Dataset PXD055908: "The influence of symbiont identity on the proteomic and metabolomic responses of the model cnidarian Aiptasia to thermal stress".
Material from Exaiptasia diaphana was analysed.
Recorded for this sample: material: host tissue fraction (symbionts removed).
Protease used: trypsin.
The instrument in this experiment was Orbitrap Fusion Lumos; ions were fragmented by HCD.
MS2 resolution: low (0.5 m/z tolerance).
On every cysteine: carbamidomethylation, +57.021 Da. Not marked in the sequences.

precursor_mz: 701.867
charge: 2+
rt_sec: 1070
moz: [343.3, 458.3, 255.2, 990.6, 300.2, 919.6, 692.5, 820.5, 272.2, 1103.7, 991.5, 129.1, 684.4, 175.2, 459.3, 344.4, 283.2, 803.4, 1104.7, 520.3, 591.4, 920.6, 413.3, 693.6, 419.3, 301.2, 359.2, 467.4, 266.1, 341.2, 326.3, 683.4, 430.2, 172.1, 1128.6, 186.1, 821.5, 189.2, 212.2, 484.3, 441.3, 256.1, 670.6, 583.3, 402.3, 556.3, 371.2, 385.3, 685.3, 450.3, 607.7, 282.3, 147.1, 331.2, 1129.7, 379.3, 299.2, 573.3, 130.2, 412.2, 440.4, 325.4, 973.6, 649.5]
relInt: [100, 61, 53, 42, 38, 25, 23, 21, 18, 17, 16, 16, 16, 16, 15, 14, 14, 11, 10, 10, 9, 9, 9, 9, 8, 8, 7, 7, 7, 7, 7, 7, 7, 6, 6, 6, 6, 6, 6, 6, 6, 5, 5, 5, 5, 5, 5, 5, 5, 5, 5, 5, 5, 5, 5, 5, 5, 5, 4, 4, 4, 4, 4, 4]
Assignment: NGQIAVQTATSNAK
Reliability: high
Modified residues: none | Matched intensity: 47% | Protein: Band 7 domain-containing protein (A0A913Y6L4) | Protein positions: 222-235 | Species: Exaiptasia diaphana
Fragment annotation: y1-H2O at 129.1; y1 at 147.1; b2 at 172.1; a3 at 272.2; b3-H2O at 282.3; b3-NH3 at 283.2; b3 at 300.2; a4 at 385.3; y4-NH3 at 402.3; b4 at 413.3; y4 at 419.3; b5-NH3 at 467.4; b5 at 484.3; y5 at 520.3; y6-H2O at 573.3; b6 at 583.3; y6 at 591.4; a7 at 683.4; y7 at 692.5; y7 iso1 at 693.6; y8-NH3 at 803.4; y8 at 820.5; y8 iso1 at 821.5; y9 at 919.6; y9 iso1 at 920.6; y10-NH3 at 973.6; y10 at 990.6; y10 iso1 at 991.5; y11 at 1103.7; y11 iso1 at 1104.7